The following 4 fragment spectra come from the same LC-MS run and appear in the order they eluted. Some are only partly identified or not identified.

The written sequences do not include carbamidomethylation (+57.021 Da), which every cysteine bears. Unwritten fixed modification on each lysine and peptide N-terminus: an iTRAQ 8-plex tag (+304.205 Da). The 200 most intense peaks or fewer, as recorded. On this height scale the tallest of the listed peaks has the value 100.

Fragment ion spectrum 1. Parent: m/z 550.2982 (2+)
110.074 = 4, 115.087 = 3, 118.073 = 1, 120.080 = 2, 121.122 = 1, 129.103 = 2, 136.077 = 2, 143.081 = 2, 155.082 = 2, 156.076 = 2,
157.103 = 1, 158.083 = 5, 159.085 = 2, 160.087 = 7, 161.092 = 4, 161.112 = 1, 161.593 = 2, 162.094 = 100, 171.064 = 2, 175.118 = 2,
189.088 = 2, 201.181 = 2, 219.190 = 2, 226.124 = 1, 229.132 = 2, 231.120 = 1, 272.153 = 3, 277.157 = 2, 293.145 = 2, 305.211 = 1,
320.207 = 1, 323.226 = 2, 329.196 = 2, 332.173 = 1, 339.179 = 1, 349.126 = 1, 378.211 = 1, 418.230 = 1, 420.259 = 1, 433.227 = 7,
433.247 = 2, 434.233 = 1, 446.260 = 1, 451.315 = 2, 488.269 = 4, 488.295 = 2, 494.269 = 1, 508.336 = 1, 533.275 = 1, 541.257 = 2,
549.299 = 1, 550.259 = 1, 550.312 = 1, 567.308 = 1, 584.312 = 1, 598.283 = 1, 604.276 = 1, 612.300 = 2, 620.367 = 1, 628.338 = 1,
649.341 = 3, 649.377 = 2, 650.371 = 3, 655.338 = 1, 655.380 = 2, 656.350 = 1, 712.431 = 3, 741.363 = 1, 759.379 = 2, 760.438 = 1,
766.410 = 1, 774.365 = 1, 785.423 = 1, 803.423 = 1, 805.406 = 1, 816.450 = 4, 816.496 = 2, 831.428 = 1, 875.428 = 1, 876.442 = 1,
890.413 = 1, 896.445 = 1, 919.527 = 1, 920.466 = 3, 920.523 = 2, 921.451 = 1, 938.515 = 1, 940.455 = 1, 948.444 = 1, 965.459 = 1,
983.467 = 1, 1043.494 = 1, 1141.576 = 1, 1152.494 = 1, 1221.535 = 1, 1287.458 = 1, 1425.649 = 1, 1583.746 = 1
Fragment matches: no ion series assigned
Interpretation: unassigned
Measured neutral mass: 1098.582 Da

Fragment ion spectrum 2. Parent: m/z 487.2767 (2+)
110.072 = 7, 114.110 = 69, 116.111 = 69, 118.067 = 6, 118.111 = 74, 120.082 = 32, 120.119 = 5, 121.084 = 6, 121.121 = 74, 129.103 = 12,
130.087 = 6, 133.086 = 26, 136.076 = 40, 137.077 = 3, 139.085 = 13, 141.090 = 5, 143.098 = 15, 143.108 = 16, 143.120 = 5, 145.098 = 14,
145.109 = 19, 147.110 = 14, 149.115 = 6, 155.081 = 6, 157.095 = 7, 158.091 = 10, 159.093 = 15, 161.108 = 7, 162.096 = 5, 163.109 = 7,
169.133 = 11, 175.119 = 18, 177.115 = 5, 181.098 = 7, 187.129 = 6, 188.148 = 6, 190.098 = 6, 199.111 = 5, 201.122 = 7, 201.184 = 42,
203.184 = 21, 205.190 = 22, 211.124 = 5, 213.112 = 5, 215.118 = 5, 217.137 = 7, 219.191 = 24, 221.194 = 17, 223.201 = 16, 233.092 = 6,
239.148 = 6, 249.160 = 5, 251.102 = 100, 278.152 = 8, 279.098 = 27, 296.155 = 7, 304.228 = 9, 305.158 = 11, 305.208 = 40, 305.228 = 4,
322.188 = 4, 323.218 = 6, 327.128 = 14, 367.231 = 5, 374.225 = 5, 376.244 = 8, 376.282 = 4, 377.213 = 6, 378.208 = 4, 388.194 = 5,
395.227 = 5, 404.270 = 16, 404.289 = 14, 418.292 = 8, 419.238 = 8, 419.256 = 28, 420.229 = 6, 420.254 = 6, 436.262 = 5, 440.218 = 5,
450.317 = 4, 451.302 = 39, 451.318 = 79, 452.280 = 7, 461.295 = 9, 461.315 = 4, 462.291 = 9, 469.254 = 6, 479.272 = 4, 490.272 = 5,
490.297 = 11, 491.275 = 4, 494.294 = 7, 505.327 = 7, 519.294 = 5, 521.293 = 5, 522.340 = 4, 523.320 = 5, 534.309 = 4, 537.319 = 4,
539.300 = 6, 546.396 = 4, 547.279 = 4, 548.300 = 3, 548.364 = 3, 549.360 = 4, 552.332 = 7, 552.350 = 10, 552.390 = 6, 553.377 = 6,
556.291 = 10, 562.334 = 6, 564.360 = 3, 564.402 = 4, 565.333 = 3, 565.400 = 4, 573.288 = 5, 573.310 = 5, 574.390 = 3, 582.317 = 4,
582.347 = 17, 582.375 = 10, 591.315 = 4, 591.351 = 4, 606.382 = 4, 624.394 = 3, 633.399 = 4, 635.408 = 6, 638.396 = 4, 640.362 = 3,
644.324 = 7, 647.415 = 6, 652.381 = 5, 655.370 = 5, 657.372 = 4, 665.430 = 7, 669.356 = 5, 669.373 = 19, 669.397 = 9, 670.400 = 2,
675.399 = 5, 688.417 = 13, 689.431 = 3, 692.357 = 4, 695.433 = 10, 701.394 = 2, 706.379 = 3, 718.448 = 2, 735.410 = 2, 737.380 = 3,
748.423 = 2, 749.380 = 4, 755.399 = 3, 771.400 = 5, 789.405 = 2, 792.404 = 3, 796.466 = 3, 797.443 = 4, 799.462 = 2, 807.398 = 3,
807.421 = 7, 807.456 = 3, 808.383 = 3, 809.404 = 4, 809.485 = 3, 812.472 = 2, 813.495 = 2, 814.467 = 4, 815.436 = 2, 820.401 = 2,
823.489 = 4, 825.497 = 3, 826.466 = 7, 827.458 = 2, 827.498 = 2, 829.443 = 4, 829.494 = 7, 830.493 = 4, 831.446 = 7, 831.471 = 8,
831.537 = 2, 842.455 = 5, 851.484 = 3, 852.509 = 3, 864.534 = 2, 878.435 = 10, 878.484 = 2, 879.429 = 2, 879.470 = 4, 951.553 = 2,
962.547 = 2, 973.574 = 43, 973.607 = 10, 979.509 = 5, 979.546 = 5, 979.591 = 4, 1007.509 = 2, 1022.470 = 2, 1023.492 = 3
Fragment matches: no ion series assigned
Interpretation: not identified
Measured neutral mass: 972.539 Da

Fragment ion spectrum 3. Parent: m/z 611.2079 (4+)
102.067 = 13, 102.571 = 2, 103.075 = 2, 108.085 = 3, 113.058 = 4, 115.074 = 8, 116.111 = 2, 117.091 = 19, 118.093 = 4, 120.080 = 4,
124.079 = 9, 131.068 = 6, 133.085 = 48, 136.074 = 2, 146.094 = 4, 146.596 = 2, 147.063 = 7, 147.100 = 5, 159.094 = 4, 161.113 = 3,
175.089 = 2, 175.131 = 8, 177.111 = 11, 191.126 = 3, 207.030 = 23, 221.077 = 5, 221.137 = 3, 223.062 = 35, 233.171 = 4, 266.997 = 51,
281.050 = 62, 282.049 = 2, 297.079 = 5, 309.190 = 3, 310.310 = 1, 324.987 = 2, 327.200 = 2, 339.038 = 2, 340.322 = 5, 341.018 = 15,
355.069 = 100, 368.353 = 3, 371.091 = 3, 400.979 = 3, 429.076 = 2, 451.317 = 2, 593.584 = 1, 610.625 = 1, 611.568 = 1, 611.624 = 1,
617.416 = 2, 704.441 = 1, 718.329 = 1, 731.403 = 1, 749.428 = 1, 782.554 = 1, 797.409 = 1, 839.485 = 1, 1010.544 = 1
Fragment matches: no ion series assigned
Interpretation: no confident match
Measured neutral mass: 2440.802 Da

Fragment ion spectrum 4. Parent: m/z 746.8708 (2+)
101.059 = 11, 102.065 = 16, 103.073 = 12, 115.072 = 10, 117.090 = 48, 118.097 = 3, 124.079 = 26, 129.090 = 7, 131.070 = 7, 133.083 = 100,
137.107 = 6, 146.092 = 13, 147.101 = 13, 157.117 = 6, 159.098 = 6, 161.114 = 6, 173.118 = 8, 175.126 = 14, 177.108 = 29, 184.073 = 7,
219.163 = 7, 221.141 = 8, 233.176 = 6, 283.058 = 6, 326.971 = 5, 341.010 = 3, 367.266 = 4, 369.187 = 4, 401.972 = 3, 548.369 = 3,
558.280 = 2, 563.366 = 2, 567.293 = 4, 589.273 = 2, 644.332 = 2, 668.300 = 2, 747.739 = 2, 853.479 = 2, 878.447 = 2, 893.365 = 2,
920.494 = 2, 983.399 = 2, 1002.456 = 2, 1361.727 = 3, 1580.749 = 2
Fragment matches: no ion series assigned
Interpretation: no reliable match
Measured neutral mass: 1491.727 Da

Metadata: Source organism: Felis catus. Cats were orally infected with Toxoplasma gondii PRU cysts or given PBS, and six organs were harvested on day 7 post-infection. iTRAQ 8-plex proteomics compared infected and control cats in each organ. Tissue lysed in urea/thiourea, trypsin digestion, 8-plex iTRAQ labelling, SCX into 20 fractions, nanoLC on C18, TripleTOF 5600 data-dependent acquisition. The sample: time: 7 days post-infection. Proteolytic enzyme: trypsin. The instrument was TripleTOF 5600.